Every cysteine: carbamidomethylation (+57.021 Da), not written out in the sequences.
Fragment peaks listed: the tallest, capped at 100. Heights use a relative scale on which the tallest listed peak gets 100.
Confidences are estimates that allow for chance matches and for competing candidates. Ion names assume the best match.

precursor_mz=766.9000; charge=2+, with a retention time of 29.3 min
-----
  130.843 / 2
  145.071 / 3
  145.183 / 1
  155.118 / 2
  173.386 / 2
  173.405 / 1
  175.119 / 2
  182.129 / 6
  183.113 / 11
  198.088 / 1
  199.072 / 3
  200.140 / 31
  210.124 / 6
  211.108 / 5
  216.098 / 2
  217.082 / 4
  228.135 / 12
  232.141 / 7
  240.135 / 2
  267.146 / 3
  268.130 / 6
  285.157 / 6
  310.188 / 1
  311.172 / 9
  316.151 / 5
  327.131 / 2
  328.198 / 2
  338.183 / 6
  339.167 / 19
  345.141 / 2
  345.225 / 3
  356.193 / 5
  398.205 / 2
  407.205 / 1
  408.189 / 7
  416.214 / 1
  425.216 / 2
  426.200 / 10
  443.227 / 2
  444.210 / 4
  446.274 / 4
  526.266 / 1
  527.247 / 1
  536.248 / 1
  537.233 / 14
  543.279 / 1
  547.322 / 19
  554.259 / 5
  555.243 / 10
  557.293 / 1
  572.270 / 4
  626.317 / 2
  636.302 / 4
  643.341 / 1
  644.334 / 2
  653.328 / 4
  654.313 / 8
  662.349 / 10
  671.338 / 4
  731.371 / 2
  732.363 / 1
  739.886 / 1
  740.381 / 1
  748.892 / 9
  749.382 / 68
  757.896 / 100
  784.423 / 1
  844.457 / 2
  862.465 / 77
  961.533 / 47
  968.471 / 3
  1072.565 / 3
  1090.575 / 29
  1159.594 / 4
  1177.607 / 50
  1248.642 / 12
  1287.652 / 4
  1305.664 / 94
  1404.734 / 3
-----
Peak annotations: 757.896 is precursor-H2O(2+), 1305.664 is y13, 862.465 is y8, 749.382 is y7, 1177.607 is y11, 961.533 is y9, 200.140 is a2, 1090.575 is y10, 547.322 is y5, 339.167 is b4-NH3, 228.135 is b2, 1248.642 is y12, 426.200 is b5-NH3, 555.243 is b6-NH3, 662.349 is y6, 654.313 is b7-NH3, 232.141 is y2, 268.130 is b3-NH3, 338.183 is b4-H2O, 285.157 is b3, 210.124 is b2-H2O, 554.259 is b6-H2O, 356.193 is b4, 211.108 is b2-NH3, 316.151 is internal SEV, 1159.594 is y11-H2O, 671.338 is b7, 217.082 is internal SE, 1287.652 is y13-H2O, 446.274 is y4, 572.270 is b6, 1404.734 is y14, 968.471 is b10-H2O, 1072.565 is y10-H2O, 267.146 is b3-H2O, 345.225 is y3, 199.072 is internal SE-H2O, 844.457 is y8-H2O, 425.216 is b5-H2O, 175.119 is y1, 345.141 is internal GASE, 731.371 is y7-H2O, 216.098 is internal GAS, 443.227 is b5, 328.198 is y3-NH3, 644.334 is y6-H2O, 198.088 is internal GAS-H2O, 643.341 is a7, 784.423 is b8
First choice: QVGASEVISDTTIGR [confident]
Calculated monoisotopic mass: 1531.7842 Da | Precursor error: +0.8 ppm | Share of listed intensity explained: 88% | Cleavages seen: 14 of 14 | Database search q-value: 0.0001 | Protein match: Aspartokinase (ask, A0A0D8FUD5) | Location: 315-329 | Species: Ferrimicrobium acidiphilum | Observed mass: 1531.785 Da | Order not shown by the fragments: none

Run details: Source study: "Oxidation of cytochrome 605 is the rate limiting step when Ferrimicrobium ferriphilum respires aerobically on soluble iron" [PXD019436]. organism=Ferrimicrobium acidiphilum DSM 19497. Sample details: run type: fraction series; strain: DSM 19497; material: cells; fraction: basic reverse phase fraction 06. The protease used was trypsin. The spectra come from Orbitrap Fusion, and fragmentation was by HCD.